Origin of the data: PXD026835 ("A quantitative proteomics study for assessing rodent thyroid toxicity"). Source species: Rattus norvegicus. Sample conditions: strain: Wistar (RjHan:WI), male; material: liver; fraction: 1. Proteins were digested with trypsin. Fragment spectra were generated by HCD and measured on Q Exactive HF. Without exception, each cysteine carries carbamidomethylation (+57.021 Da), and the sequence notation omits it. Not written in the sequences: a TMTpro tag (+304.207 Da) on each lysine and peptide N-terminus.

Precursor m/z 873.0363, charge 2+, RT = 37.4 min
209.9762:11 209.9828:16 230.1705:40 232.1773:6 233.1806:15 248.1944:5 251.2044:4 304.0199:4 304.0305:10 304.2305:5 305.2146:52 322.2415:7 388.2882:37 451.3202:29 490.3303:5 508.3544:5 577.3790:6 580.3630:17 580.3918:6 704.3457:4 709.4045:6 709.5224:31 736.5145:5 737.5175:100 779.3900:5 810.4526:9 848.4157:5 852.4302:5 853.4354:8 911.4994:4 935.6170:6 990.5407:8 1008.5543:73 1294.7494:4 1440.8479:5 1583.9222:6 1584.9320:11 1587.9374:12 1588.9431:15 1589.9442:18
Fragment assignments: 451.3202: y1, 580.3630: y2, 709.4045: y3, 810.4526: y4, 911.4994: y5, 1008.5543: y6, 737.5175: b1, 935.6170: b3, 1294.7494: b6, 990.5407: y6-H2O, 709.5224: a1, 305.2146: intact tag
First choice: KPTTEEK
Confidence: very high
Elemental formula: C59[13C]21H136N12[15N]6O23; Calculated monoisotopic mass: 1744.0552 Da; Mass error: +1.6 ppm; Measured neutral mass: 1744.058 Da; Order not shown by the fragments: none